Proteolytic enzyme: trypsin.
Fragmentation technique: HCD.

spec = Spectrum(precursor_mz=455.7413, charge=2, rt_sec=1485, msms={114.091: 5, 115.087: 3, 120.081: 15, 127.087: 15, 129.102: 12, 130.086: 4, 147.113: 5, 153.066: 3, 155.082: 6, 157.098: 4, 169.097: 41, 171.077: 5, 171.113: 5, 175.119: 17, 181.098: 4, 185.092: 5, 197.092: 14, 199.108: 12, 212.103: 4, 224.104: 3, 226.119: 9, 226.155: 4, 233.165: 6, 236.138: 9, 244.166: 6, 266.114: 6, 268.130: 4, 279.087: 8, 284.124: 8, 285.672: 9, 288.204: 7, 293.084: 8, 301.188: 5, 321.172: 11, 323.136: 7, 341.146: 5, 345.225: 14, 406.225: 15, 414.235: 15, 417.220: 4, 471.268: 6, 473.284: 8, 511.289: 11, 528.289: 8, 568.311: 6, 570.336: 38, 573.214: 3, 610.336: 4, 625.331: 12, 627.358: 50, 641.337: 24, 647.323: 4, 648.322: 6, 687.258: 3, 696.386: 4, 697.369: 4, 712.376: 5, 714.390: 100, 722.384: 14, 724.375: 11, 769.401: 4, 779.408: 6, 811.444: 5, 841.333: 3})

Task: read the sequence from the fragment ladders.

The precursor is at m/z 455.7413, its charge is 2+, and its neutral mass is 909.468 Da.

y series (read from the C-terminus; start 19.018, water plus a proton):
y1 175.119: +156.101 = R
y2 288.204: +113.085 = L/I
y3 345.225: +57.021 = G
y4 473.284: +128.059 = Q
y5 570.336: +97.052 = P
y6 627.358: +57.022 = G
y7 714.390: +87.032 = S
y8 811.444: +97.054 = P
Gap between the last y ion and the whole peptide (MH+): 99.03 = G with the terminal +42.01

The b series goes from the N-terminus, and its starting value is a proton (1.007):
b? 197.092: +196.085 = a gap of unknown composition
b? 284.124: +87.032 = S
b? 341.146: +57.022 = G

Assigned peptide [+42.0106]-GPSGPQGIR, theoretical mass 909.467 Da. Note that the steps do not separate L from I.

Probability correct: 99%
Fragment matches: 127.087 internal-GP-CO, 155.082 internal-GP, 157.098 internal-PS-CO, 169.097 a2, 171.113 internal-GI, 175.119 y1, 185.092 internal-PS, 197.092 b2, 226.119 internal-PQ, 266.114 b3-H2O, 284.124 b3, 285.672 y5++, 288.204 y2, 323.136 b4-H2O, 341.146 b4, 345.225 y3, 406.225 y8++, 473.284 y4, 570.336 y5, 610.336 y6-NH3, 627.358 y6, 696.386 y7-H2O, 697.369 y7-NH3, 714.390 y7, 811.444 y8